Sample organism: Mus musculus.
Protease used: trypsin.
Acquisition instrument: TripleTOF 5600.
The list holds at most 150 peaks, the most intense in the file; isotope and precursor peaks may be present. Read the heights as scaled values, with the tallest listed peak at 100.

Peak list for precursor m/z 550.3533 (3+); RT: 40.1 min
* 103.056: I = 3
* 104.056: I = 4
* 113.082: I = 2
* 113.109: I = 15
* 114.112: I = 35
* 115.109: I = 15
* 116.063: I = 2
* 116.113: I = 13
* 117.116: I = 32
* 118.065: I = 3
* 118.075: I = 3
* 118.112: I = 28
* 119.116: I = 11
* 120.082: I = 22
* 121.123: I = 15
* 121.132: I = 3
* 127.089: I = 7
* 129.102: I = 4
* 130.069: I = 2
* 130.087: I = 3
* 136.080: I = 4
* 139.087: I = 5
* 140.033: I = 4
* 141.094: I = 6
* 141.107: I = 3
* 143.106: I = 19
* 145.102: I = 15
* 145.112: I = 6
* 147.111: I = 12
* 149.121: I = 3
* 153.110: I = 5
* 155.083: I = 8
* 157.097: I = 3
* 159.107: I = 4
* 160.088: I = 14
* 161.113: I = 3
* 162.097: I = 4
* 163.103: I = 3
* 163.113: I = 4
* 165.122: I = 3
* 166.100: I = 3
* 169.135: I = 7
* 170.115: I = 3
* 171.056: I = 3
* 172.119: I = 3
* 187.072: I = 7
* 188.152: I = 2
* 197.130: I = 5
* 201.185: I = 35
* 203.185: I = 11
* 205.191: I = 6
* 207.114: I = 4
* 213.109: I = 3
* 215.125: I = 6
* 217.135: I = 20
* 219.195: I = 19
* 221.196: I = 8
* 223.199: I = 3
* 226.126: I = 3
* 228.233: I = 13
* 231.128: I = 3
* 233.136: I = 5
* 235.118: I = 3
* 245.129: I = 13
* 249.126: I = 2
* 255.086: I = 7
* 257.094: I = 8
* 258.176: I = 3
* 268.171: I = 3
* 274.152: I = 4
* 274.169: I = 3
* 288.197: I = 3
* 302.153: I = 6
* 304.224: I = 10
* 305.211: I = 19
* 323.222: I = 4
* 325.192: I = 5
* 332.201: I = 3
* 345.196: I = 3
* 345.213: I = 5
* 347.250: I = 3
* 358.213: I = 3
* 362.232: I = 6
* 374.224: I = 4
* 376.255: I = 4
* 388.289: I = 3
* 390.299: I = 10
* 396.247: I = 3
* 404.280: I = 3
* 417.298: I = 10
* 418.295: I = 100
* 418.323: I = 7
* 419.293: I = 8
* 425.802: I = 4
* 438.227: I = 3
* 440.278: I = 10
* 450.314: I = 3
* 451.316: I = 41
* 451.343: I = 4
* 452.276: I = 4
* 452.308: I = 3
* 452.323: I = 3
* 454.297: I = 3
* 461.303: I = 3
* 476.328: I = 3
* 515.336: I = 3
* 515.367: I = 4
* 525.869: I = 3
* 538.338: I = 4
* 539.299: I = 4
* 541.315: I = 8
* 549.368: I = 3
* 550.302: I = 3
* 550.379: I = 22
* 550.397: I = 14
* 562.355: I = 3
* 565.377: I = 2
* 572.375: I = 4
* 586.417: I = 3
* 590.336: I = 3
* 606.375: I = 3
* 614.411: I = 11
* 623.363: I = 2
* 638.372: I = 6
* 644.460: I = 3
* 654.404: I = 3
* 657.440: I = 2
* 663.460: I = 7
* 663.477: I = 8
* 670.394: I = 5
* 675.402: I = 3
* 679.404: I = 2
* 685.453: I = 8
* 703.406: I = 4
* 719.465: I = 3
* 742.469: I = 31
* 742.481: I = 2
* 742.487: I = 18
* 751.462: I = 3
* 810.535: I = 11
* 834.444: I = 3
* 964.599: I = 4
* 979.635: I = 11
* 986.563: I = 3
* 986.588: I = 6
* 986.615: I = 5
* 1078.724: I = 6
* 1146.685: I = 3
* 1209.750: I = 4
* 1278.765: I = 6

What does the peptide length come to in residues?
It has 10 residues.

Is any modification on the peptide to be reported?
Yes, it has an iTRAQ 8-plex tag on the N-terminus and an iTRAQ 8-plex tag on K10.

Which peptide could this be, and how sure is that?
[+304.2054]-IPVAGPFLVK[+304.2054]
Certainty: firm, 99%

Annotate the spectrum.
y1 +K[+304.2054] (451.316), y3 +LV (663.477), y4 +F (810.535), y5^2+ +P (454.297), y6 +G (964.599), b1 +[+304.2054]-I (418.295), b3 +PV (614.411), b4 +A (685.453), b5 +G (742.469), b7 +PF (986.588), a1 (390.299), a3 (586.417), int PFL (358.213), intact tag (305.211), tag reporter (113.109), tag reporter (114.112), tag reporter (115.109), tag reporter (116.113), tag reporter (117.116), tag reporter (118.112), tag reporter (119.116), tag reporter (121.123)

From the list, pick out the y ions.
y1, y3, y4, y5 and y6.

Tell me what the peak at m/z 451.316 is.
The ion at m/z 451.316 is y1, corresponding to the last residue (K), charge 1+.

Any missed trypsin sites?
Missed sites: 0.

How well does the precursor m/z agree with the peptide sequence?
Theoretical m/z = 550.3585, thus error = -9.5 ppm.